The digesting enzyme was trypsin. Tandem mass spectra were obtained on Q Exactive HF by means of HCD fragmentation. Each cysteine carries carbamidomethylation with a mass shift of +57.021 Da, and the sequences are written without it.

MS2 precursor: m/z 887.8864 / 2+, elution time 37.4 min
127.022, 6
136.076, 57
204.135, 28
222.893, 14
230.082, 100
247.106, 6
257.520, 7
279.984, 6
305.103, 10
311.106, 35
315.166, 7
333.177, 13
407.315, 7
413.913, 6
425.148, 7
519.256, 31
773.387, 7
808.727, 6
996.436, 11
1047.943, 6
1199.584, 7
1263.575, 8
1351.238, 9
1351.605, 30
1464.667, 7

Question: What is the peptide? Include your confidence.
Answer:
1. YM[+15.9949]NSGPICAM[+15.9949]VWEGK | 0.99

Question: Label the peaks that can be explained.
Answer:
Imm-Y: 136.08
b2: 311.11
y4: 519.26
y2: 204.14
y3: 333.18
y8: 996.44
y11: 1263.58
y13: 1464.67
y3-H2O: 315.17
b3: 425.15
y11-CH4SO: 1199.58
b2-CH4SO: 247.11

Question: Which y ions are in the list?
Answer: y2, y3, y4, y8, y11 and y13.

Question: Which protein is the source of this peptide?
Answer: Nucleoside diphosphate kinase (SMACR_04392, A0A8S8ZKY4), residues 193 to 207.